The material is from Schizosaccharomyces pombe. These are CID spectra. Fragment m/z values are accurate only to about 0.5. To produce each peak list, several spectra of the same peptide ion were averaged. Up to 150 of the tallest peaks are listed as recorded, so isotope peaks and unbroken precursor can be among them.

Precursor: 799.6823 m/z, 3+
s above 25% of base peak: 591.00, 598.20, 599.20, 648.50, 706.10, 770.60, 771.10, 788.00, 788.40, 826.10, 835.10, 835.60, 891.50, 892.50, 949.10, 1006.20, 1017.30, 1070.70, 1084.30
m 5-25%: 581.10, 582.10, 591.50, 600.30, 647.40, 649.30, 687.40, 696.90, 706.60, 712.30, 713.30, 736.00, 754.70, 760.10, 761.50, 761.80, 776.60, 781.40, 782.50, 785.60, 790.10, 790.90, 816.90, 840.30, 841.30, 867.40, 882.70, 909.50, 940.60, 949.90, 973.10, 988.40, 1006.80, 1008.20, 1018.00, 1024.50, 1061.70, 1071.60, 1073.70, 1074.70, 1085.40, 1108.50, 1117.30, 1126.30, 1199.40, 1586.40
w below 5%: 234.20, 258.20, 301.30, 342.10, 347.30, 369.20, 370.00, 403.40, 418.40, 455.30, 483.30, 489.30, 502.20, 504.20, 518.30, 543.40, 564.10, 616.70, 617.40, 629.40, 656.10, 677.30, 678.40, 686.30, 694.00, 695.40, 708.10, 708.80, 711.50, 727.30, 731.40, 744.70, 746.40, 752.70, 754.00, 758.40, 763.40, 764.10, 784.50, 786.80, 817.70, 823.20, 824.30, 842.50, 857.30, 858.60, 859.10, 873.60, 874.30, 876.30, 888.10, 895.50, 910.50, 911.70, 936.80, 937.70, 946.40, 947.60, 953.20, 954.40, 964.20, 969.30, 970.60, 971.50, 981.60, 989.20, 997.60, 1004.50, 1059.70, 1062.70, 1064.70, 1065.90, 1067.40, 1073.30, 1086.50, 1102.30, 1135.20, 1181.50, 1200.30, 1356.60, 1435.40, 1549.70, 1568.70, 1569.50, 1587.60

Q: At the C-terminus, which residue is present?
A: K, that is, lysine.

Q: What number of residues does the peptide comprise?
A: Number of residues: 21.

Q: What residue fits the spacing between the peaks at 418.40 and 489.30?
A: The step is 70.90; alanine (A) has residue mass 71.04 and matches it.

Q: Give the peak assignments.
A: 234.20 -> y2; 347.30 -> y3; 418.40 -> y4; 489.30 -> y5; 647.40 -> y7; 909.50 -> y9; 1024.50 -> y10; 591.00 -> y11 2+; 648.50 -> y12 2+; 706.10 -> y13 2+; 770.60 -> y14 2+; 835.10 -> y15 2+; 891.50 -> y16 2+; 949.10 -> y17 2+; 1006.20 -> y18 2+; 1070.70 -> y19 2+; 258.20 -> b2; 1102.30 -> b9; 761.50 -> y14-H2O 2+; 826.10 -> y15-H2O 2+; 1061.70 -> y19-H2O 2+; 598.20 -> b5-H2O; 599.20 -> b5-NH3; 712.30 -> b6-NH3; 840.30 -> b7-H2O; 1084.30 -> b9-H2O; 1199.40 -> b10-H2O; 1356.60 -> b11-NH3; 736.00 -> b12-H2O 2+; 1073.70 -> b19-H2O 2+; 1017.30 -> b18-H2O 2+ or b18-NH3 2+; 1126.30 -> b20 2+ or y20-H2O 2+; 600.30 -> b5-NH3 iso1; 713.30 -> b6-NH3 iso1; 910.50 -> y9 iso1; 1200.30 -> b10-H2O iso1

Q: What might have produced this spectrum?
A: QEENDLEEDDRDDFGTAAISK
Certainty: very high